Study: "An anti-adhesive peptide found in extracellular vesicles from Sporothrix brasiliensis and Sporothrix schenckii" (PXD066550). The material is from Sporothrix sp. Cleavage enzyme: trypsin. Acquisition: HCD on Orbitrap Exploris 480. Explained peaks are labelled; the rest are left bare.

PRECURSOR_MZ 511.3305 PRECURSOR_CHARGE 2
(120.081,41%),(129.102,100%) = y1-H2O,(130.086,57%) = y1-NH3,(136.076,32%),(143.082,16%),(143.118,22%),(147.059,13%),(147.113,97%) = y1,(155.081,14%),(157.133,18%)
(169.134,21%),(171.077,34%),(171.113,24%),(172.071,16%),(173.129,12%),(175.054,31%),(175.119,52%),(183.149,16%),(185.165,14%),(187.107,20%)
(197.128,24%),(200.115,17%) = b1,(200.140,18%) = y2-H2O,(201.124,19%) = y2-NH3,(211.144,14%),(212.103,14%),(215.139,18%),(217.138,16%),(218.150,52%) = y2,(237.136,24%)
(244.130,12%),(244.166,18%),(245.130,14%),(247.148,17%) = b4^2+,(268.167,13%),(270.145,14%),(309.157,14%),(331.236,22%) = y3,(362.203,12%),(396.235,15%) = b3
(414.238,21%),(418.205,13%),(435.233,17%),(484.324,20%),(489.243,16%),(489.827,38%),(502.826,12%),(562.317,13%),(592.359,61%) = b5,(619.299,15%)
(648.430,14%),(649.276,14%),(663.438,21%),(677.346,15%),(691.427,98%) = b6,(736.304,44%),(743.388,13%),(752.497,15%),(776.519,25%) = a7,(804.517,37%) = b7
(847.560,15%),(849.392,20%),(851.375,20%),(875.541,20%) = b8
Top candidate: [Carbamyl]-RPVPVVLAK (strong)
Modified residues: carbamylation on the N-terminus | Elemental formula: C47H84N14O11 | Cleavages seen: 7 of 8 | Measured neutral mass: 1020.646 Da